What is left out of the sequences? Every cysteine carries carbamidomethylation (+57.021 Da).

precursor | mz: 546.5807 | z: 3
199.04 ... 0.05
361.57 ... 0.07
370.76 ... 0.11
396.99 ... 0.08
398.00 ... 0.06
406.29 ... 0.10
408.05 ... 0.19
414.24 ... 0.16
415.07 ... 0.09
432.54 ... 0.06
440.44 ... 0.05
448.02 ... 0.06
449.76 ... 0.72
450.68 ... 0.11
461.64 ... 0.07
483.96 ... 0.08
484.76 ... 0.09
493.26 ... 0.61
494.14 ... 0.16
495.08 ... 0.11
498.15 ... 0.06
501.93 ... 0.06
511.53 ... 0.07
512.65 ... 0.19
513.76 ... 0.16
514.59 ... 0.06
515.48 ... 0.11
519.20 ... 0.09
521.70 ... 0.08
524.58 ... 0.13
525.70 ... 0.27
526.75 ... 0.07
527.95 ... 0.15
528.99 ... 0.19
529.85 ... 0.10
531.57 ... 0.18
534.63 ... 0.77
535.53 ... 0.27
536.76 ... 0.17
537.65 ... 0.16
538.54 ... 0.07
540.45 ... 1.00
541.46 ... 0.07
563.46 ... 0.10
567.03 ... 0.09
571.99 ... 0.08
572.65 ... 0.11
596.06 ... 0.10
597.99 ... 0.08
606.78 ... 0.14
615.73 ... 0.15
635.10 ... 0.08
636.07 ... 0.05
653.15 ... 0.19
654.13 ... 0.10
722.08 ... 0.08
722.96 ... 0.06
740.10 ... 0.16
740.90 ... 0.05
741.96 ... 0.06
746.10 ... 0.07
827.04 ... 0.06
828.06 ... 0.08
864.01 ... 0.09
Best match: HISTAGMEASGTSNM[Oxidation]K
Confidence: 0.99
Mods: oxidation on M15; Monoisotopic mass: 1636.7185 Da; Precursor neutral mass: 1636.720 Da; Specificity: one end was not made by the enzyme; Stretches of unproven order: H1-G6, M7-E8, N14-K16
Explained peaks:
  408.05 y(3)
  596.06 y(5)
  653.15 y(6)
  740.10 y(7)
  370.76 y(7)^2
  406.29 y(8)^2
  567.03 b(6)
  414.24 b(8)^2
  449.76 b(9)^2
  493.26 b(10)^2
  521.70 b(11)^2
  572.65 b(12)^2
  615.73 b(13)^2
  635.10 y(6)-18
  512.65 b(11)-18^2
  606.78 b(13)-18^2
  540.45 precursor-18^3
  654.13 y(6) isotope
  740.90 y(7) isotope

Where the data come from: Untargeted LC-MS runs of samples labelled Opuntia (prickly pear cactus), in two groups coded E and EndoR that were acquired on different occasions. Digest: trypsin. The spectra were recorded with CID fragmentation. MS2 resolution: low (0.5 m/z tolerance).